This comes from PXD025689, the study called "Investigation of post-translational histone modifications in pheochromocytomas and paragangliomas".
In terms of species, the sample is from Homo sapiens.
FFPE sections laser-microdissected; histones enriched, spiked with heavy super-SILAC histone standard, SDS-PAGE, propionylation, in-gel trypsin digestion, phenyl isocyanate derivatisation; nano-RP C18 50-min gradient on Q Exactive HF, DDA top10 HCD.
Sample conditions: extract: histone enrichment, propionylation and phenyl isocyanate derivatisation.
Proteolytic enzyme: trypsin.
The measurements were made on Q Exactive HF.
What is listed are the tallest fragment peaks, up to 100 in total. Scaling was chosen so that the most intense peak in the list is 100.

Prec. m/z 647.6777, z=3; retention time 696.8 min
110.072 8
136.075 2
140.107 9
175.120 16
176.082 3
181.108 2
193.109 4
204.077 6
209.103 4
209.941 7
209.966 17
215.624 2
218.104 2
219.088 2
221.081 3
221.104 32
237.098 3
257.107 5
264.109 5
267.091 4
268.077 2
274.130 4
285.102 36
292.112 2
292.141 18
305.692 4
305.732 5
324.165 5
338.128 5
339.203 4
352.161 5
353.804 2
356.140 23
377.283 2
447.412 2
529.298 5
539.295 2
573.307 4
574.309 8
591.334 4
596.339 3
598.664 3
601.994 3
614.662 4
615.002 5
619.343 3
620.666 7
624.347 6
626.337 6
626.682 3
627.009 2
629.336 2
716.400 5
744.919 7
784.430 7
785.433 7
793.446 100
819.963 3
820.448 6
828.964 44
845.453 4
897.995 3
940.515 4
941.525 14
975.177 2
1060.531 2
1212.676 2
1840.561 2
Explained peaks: {"imm. H": 110.072, "imm. Y": 136.075, "y1": 175.120, "int HA-CO": 181.108, "int HA": 209.103, "b2-CH4SO": 221.104, "a2": 257.107, "b2-H2O": 267.091, "b2": 285.102, "b3-CH4SO": 292.141, "b3-H2O": 338.128, "int PGK[Propionyl]": 339.203, "b3": 356.140, "y14+++": 529.298, "y9++": 539.295, "y4-NH3": 574.309, "y4": 591.334, "int PGK[Propionyl]GLS": 596.339, "y16+++": 598.664, "y11++": 624.347, "y13++": 744.919, "y14++": 793.446, "y15-H2O++": 819.963, "y15-NH3++": 820.448, "y15++": 828.964}
Assignment: M[Oxidation]HAPGK[Propionyl]GLSQSALPYRR (fairly confident)
Modifications: oxidation on M1 and propionylation on K6; Calculated mass: 1940.0051 Da; Matched intensity: 65%; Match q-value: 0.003; Protein's organism: Homo sapiens; Observed mass: 1940.011 Da; Residues whose order the peaks leave open: G5-K6, G7-L8, S9-L13, P14-R16